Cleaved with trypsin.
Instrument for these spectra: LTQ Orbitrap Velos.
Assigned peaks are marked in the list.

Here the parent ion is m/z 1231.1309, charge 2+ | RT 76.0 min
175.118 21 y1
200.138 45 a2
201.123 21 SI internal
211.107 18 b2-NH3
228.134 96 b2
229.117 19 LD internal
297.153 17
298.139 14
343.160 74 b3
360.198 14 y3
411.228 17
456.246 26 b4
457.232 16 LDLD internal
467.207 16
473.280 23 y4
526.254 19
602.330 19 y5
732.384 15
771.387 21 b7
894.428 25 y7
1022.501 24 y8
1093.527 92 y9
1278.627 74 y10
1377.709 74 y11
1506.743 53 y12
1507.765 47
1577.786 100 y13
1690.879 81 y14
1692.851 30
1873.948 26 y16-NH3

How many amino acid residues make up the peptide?
A total of 21 residues.

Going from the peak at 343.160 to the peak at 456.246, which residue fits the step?
Gap 113.086: leucine or isoleucine (L/I), residue mass 113.084.

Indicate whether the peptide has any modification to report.
Yes. To report: carbamidomethylation on K12.

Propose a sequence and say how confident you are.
{"NLDLDSIIAEVK(cam)AQYEEIANR": "strong"}